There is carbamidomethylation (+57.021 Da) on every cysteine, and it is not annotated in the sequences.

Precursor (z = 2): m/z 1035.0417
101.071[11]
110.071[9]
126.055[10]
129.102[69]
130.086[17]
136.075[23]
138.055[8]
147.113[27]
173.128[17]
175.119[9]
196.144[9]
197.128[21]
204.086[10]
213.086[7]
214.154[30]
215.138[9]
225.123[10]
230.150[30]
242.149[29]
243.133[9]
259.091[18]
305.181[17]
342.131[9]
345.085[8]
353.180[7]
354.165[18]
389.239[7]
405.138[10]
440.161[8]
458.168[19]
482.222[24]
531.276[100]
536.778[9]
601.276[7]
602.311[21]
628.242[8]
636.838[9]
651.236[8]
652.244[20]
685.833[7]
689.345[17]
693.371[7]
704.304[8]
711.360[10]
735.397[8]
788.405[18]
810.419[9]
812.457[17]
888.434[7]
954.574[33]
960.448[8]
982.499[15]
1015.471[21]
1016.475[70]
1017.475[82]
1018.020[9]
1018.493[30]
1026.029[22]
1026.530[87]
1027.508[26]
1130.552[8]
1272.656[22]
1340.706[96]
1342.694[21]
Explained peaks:
- y1 +K, 147.113
- y3 +GT, 305.181
- y5 +PE, 531.276
- y6 +A, 602.311
- y7 +S, 689.345
- y8 +V, 788.405
- y10 +GD, 960.448
- y11 +G, 1017.475
- y12 +L, 1130.552
- y14 +PL, 1340.706
- b2 +QI, 242.149
- b5 +EET, 601.276
- y1-H2O, 129.102
- y1-NH3, 130.086
- y2-H2O, 230.150
- b2-NH3, 225.123
- b3-H2O, 353.180
- b3-NH3, 354.165
- b4-H2O, 482.222
- b6-H2O, 711.360
- a1, 101.071
- a2, 214.154
- parent-H2O^2, 1026.029
- parent-NH3^2, 1026.530
- IE-CO internal, 215.138
- IE internal, 243.133
- EE internal, 259.091
Assignment: QIEETKPLLGGDVSAPEGTK [secure]
Monoisotopic mass: 2068.0688 Da | Explained intensity: 59% | Backbone bonds with an ion: 12 of 19 | Source protein: C-Maf-inducing protein (CMIP, Q8IY22) | Location: 15-34 | Observed mass: 2068.069 Da | Residues whose order the peaks leave open: Q1-I2, E3-T5, P7-L8, G11-D12, P16-E17, G18-T19

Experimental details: The sample was taken from Homo sapiens. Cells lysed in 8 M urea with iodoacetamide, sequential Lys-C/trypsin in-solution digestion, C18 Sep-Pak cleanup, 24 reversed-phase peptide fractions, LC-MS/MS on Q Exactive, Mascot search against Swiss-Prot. Sample conditions: run type: fraction series; strain: MHCC97H; material: cells; health: hepatocellular carcinoma; method: Q Exactive, data-dependent LC-MS/MS. These are HCD spectra.